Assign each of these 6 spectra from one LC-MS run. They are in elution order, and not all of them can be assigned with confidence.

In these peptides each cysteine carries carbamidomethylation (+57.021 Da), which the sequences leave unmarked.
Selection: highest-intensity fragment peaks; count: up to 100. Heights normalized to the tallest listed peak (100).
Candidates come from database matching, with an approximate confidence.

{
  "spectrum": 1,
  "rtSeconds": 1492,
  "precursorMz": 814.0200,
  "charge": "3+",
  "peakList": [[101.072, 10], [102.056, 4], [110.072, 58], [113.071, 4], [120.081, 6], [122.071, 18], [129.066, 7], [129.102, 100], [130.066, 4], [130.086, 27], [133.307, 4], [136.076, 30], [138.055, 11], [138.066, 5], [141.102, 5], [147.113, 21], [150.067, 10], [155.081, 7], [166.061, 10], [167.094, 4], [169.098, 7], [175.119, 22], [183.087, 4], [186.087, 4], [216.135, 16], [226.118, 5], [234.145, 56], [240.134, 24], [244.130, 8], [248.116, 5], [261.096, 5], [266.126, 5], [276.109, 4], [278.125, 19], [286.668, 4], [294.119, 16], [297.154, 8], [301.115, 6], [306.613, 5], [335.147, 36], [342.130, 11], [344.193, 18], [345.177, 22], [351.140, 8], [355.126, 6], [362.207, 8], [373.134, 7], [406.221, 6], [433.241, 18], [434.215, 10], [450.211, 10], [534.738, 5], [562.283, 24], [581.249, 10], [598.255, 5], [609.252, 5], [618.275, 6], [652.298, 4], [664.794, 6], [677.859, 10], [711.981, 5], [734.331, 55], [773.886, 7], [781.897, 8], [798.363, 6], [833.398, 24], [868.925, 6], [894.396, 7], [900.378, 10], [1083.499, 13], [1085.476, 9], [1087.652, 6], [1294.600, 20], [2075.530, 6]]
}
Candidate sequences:
1. HQGVM(ox)VGMGQKDCYVGDEAQSK: 60%
2. HQGVMVGM(ox)GQKDCYVGDEAQSK: 30%
Ion assignments for the first candidate: 101.072 = Imm-Q; 102.056 = Imm-E; 110.072 = Imm-H; 129.102 = y1-H2O; 130.086 = y1-NH3; 136.076 = Imm-Y; 147.113 = y1; 216.135 = y2-H2O; 234.145 = y2; 248.116 = b2-H2O; 266.126 = b2; 344.193 = y3-H2O; 345.177 = y3-NH3; 362.207 = y3; 373.134 = GDEA internal; 433.241 = y4; 562.283 = y5; 734.331 = y7; 833.398 = y8

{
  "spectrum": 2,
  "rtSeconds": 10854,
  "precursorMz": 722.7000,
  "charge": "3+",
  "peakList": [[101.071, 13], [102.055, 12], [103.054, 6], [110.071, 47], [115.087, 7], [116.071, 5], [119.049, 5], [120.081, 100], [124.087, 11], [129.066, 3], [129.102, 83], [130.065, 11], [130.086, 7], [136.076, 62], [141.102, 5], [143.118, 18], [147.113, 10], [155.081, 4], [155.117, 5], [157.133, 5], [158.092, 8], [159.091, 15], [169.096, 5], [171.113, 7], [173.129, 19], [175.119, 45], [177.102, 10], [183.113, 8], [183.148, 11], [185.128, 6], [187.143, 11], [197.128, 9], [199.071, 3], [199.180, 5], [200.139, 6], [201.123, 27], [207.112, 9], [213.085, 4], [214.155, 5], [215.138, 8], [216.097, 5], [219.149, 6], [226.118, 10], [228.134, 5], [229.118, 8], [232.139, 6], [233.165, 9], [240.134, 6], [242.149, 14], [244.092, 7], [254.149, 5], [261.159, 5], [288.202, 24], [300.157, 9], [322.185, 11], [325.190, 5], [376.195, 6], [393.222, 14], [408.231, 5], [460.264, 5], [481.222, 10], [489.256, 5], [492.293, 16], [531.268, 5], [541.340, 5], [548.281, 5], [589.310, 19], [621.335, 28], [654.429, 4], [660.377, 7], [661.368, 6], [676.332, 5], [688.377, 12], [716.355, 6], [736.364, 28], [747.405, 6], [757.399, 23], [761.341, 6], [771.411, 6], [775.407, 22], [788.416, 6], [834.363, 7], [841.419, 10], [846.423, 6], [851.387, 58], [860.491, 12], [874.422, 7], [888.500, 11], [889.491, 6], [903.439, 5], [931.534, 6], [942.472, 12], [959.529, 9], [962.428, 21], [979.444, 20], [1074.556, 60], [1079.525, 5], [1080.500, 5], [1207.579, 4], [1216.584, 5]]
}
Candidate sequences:
1. GRVFEVSLADLQN(deam)DEVAFR: 99%
Chemical formula: C95H148N26O32 | Monoisotopic mass: 2165.0753 Da | Error: +1.3 ppm
Ion assignments: 101.071 = Imm-Q; 102.055 = Imm-E; 120.081 = Imm-F; 143.118 = VA-CO internal; 157.133 = LA-CO internal; 158.092 = y1-NH3; 171.113 = VA internal; 173.129 = SL-CO internal; 175.119 = y1; 183.113 = SL-H2O internal; 185.128 = LA internal; 201.123 = SL internal; 214.155 = LQ-CO internal; 216.097 = QN(deam)-CO internal; 229.118 = EV internal; 242.149 = LQ internal; 244.092 = QN(deam) internal; 300.157 = LAD internal; 322.185 = y2; 376.195 = y3-NH3; 393.222 = y3; 460.264 = b4; 481.222 = y8-H2O++; 492.293 = y4; 589.310 = b5; 621.335 = y5; 688.377 = b6; 736.364 = y6; 757.399 = b7-H2O; 775.407 = b7; 834.363 = y7-NH3; 851.387 = y7; 888.500 = b8; 931.534 = a9; 959.529 = b9; 962.428 = y8-NH3; 979.444 = y8; 1074.556 = b10

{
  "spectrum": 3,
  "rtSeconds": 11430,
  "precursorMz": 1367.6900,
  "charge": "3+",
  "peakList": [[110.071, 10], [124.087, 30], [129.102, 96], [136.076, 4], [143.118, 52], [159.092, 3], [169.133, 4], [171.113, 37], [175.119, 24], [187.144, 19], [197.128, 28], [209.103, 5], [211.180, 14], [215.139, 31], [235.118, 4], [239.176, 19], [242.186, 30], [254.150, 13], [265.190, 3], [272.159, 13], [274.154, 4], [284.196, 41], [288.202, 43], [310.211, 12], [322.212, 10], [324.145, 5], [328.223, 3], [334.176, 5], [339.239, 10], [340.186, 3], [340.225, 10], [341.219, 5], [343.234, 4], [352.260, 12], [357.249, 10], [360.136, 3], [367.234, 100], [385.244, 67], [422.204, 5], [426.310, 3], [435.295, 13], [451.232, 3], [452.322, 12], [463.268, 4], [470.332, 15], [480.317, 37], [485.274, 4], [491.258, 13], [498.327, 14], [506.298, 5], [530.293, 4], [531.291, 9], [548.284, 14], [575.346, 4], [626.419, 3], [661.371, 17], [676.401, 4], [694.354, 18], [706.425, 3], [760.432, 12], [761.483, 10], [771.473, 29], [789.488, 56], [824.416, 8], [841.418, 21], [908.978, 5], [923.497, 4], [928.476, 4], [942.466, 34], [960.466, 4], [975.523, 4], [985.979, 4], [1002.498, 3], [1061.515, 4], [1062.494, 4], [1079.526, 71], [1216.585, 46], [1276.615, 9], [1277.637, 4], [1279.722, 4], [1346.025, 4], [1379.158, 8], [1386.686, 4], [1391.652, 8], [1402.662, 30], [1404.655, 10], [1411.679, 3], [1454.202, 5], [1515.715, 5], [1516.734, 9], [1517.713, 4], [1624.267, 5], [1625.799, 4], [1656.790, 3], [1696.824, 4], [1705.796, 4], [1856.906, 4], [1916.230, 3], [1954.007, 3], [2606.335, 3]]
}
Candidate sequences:
1. GILTLKYPMEHGIITNWDDMEKIWHHTFYNELR: 90%
Chemical formula: C189H278N48O51S2 | Monoisotopic mass: 4100.0077 Da | Error: +9.9 ppm
Ion assignments: 110.071 = Imm-H; 136.076 = Imm-Y; 143.118 = a2; 159.092 = Imm-W; 171.113 = b2; 175.119 = y1; 187.144 = LT-CO internal; 197.128 = LT-H2O internal; 215.139 = LT internal; 242.186 = LK internal; 284.196 = b3; 288.202 = y2; 310.211 = ILT-H2O internal; 324.145 = WH internal; 328.223 = ILT internal; 343.234 = TLK internal; 357.249 = a4; 367.234 = b4-H2O; 385.244 = b4; 470.332 = a5; 480.317 = b5-H2O; 498.327 = b5; 506.298 = TLKY internal; 531.291 = y4; 626.419 = b6; 694.354 = y5; 771.473 = b7-H2O; 789.488 = b7; 841.418 = y6; 942.466 = y7; 975.523 = b17-H2O++; 1061.515 = y8-H2O; 1062.494 = y8-NH3; 1079.526 = y8; 1216.585 = y9; 1402.662 = y10

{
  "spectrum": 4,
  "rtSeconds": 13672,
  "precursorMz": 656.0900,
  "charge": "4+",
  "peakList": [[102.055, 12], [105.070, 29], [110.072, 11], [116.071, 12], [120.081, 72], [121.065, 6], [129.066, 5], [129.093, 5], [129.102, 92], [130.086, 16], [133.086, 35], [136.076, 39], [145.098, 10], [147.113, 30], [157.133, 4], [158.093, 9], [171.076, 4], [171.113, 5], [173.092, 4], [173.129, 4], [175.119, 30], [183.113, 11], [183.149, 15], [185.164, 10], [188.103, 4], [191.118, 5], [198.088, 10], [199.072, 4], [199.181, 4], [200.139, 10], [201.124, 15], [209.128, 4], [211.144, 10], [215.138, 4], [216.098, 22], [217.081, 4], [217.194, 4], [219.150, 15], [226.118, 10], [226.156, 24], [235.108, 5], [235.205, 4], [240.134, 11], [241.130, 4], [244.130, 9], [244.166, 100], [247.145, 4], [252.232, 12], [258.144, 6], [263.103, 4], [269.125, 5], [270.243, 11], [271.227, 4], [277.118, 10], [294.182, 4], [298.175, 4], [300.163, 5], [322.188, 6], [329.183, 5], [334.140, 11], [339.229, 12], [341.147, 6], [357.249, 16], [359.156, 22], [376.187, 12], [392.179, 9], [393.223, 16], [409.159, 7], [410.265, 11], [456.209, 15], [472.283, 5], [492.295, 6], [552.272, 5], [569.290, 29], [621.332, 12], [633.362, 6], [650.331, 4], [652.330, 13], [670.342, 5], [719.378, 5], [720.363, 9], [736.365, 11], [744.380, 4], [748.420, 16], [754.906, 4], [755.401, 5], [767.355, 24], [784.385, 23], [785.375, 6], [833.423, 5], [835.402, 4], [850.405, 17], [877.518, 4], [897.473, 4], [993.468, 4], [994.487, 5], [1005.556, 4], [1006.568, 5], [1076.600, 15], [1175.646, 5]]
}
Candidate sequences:
1. KDDPLTNLN(deam)TAFDVAEKYLDIPK: 85%
2. KDDPLTNLNTAFDVAEKYLDIPK picked at isotope +1: 10%
Chemical formula: C118H185N27O40 | Monoisotopic mass: 2620.3272 Da | Error: +1.4 ppm
Ion assignments for the first candidate: 102.055 = Imm-E; 120.081 = Imm-F; 129.102 = y1-H2O; 130.086 = y1-NH3; 136.076 = Imm-Y; 145.098 = TA-CO internal; 147.113 = y1; 171.076 = b3-H2O++; 171.113 = VA internal; 173.092 = TA internal; 183.149 = PL-CO internal; 188.103 = TN-CO internal; 198.088 = TN-H2O internal; 199.072 = N(deam)T-H2O internal; 211.144 = PL internal; 215.138 = LT internal; 216.098 = TN internal; 217.081 = N(deam)T internal; 226.118 = b2-H2O; 226.156 = y2-H2O; 235.108 = FD-CO internal; 240.134 = EK-H2O internal; 244.130 = b2; 244.166 = y2; 258.144 = EK internal; 263.103 = FD internal; 329.183 = LTN internal; 334.140 = AFD internal; 341.147 = b3-H2O; 357.249 = y3; 359.156 = b3; 392.179 = YLD internal; 456.209 = b4; 472.283 = y4; 552.272 = b5-NH3; 569.290 = b5; 652.330 = b6-H2O; 670.342 = b6; 719.378 = y12++; 748.420 = y6; 754.906 = y13++; 755.401 = y13++ 13C; 767.355 = b7-NH3; 784.385 = b7; 897.473 = b8; 994.487 = b9-H2O; 1005.556 = y8; 1006.568 = y8 13C; 1076.600 = y9; 1175.646 = y10

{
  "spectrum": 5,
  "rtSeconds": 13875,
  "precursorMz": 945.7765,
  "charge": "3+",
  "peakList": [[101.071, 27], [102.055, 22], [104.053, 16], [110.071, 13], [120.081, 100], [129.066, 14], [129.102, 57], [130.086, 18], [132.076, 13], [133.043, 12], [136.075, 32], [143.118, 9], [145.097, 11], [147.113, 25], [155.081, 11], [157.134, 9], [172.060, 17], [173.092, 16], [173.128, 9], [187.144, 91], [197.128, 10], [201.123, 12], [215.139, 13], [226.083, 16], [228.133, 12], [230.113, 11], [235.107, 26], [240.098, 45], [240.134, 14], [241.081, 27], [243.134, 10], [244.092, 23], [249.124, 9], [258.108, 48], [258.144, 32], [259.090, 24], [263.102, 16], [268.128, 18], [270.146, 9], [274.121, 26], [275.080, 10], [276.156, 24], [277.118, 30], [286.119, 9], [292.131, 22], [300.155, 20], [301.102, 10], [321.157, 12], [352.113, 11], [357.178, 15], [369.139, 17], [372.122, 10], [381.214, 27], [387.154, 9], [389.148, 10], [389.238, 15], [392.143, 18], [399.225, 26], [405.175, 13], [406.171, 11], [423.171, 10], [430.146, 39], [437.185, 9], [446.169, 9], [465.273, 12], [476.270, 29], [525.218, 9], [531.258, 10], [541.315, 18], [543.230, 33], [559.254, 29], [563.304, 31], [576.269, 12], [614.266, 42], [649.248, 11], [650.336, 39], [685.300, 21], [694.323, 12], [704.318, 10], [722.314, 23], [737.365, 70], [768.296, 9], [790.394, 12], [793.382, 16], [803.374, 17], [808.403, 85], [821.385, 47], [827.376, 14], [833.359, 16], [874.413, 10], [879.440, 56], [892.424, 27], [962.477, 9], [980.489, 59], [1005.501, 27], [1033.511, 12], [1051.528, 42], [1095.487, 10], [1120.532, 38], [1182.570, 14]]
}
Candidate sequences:
1. (ac)-EKLCYVALDFENEMATAASSSSLEK: 95%
Chemical formula: C121H191N29O45S2 | Monoisotopic mass: 2834.2990 Da | Error: +3.0 ppm
Ion assignments: 102.055 = Imm-E; 104.053 = Imm-M; 120.081 = Imm-F; 129.102 = y1-H2O; 130.086 = y1-NH3; 133.043 = Imm-C(cam); 136.075 = Imm-Y; 147.113 = y1; 172.060 = b1; 230.113 = AAS internal; 258.144 = y2-H2O; 276.156 = y2; 300.155 = b2; 389.238 = y3; 392.143 = DFE internal; 399.225 = VALD internal; 423.171 = CYV internal; 437.185 = LCY internal; 446.169 = NEMA internal; 476.270 = y4; 563.304 = y5; 650.336 = y6; 704.318 = y14-H2O++; 737.365 = y7; 790.394 = y8-H2O; 808.403 = y8; 827.376 = b13++; 879.440 = y9; 962.477 = y10-H2O; 980.489 = y10; 1033.511 = y11-H2O; 1051.528 = y11; 1182.570 = y12

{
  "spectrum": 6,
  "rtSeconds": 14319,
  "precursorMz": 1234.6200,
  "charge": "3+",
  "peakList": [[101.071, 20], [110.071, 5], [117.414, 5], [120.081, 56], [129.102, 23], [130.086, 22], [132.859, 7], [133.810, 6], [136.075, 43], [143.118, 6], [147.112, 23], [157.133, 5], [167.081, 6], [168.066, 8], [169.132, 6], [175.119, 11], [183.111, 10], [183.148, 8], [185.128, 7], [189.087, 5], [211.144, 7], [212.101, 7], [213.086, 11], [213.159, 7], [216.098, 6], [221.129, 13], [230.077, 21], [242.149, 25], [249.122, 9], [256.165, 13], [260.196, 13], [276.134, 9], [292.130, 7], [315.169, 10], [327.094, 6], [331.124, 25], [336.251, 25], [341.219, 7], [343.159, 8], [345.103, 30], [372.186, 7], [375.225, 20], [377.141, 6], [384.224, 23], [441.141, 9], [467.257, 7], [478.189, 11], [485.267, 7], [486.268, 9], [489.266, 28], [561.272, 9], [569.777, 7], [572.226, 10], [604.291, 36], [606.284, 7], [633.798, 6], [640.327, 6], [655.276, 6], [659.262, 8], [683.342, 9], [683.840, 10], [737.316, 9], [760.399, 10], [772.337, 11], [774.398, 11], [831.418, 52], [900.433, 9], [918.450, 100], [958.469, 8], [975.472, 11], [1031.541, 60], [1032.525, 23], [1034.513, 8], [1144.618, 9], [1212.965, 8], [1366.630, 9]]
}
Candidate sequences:
1. AAIQTFQNTYQVLAVTFNDTSDQIISGGIDNDIK picked at isotope +1: 90%
Chemical formula: C162H254N42O57 | Monoisotopic mass: 3699.8268 Da
Ion assignments: 101.071 = Imm-Q; 120.081 = Imm-F; 129.102 = y1-H2O; 130.086 = y1-NH3; 136.075 = Imm-Y; 147.112 = y1; 157.133 = AI-CO internal; 185.128 = AI internal; 189.087 = TS internal; 213.159 = VL internal; 216.098 = NT internal; 221.129 = TF-CO internal; 230.077 = ND internal; 242.149 = IQ internal; 249.122 = TF internal; 256.165 = b3; 260.196 = y2; 276.134 = FQ internal; 292.130 = YQ internal; 331.124 = NDT internal; 341.219 = QVL internal; 343.159 = IDN internal; 345.103 = DND internal; 375.225 = y3; 384.224 = b4; 467.257 = b5-H2O; 478.189 = TFND internal; 485.267 = b5; 489.266 = y4; 604.291 = y5; 760.399 = b7; 774.398 = y7; 831.418 = y8; 900.433 = y9-H2O; 918.450 = y9; 958.469 = b9-NH3; 1031.541 = y10; 1144.618 = y11

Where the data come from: The sample under study is from Homo sapiens. Recorded for this sample: material: fibroblast cells; treatment: interleukin 1-beta; extract: nuclear protein fraction; method: data-dependent LC-MS/MS, Q Exactive, label-free. Protease used: trypsin. Fragmented by HCD.